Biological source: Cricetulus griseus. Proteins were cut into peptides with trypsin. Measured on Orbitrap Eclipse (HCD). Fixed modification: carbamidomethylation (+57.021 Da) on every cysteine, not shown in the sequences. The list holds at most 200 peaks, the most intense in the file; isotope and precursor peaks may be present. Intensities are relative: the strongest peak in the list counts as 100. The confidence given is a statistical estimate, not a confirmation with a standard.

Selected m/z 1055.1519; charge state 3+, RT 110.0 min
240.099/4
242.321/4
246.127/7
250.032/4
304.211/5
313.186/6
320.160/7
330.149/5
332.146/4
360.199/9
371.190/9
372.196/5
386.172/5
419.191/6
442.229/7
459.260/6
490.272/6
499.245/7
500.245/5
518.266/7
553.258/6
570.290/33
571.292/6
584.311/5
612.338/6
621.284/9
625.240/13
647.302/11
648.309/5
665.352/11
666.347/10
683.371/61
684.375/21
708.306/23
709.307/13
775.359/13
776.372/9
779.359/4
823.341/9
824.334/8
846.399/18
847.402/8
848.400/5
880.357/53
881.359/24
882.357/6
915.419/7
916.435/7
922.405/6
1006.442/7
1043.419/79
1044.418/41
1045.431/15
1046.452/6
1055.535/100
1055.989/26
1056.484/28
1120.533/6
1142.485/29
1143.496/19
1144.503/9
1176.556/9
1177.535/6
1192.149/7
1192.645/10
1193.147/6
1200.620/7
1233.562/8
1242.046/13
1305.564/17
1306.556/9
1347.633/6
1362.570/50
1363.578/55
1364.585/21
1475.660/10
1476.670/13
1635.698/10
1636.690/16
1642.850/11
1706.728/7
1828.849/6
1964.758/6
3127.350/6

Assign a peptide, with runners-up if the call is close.
ALADAQIPYSAVEQACIGYVYGDSTCGQR, 0.99

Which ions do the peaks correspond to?
313.186 → internal AQI
320.160 → internal GYV
360.199 → y3
371.190 → b4
372.196 → b4 isotope
419.191 → internal PYSA
442.229 → b5
553.258 → b6-NH3
570.290 → b6
571.292 → b6 isotope
621.284 → y5
647.302 → internal PYSAVE
648.309 → internal PYSAVE isotope
665.352 → b7-H2O
683.371 → b7
684.375 → b7 isotope
708.306 → y6
709.307 → y6 isotope
823.341 → y7
880.357 → y8
881.359 → y8 isotope
882.357 → y8 2nd isotope
1043.419 → y9
1044.418 → y9 isotope
1142.485 → y10
1143.496 → y10 isotope
1144.503 → y10 2nd isotope
1200.620 → b12
1305.564 → y11
1362.570 → y12
1363.578 → y12 isotope
1364.585 → y12 2nd isotope
1475.660 → y13
1476.670 → y13 isotope
1635.698 → y14
1636.690 → y14 isotope
1706.728 → y15

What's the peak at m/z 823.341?
Peak m/z 823.341 -> y7: the last 7 residues (DSTCGQR), charge 1+.